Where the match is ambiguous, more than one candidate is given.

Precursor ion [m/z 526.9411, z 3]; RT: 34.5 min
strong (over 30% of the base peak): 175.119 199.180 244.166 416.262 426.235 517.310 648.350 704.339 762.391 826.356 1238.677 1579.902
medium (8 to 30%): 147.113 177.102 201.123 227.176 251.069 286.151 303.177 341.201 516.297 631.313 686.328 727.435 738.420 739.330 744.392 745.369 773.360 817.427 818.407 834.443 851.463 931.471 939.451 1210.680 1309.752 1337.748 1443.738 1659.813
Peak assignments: 175.119 y1; 201.123 int. SL; 286.151 y2-NH3; 303.177 y2; 416.262 y3; 517.310 y4; 648.350 y5; 686.328 b7-H2O; 704.339 b7; 745.369 y6-NH3; 762.391 y6; 817.427 b8; 931.471 b9
Putative peptide: IKGC[Carbamidomethyl]TGSLNMTLQR
Posterior probability: 99%
Mods: carbamidomethylation on C4; Formula: C64H115N21O21S2; Calculated monoisotopic mass: 1577.8018 Da; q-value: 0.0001; From protein: PDZ and LIM domain protein 5 (PDLIM5, Q96HC4); Neutral mass: 1577.801 Da

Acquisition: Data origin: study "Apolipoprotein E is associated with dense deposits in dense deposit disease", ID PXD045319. The sample was obtained from Homo sapiens. Recorded for this sample: material: laser-microdissected glomeruli (FFPE kidney biopsy); clinical group: C3 glomerulonephritis. Digestion was done with trypsin.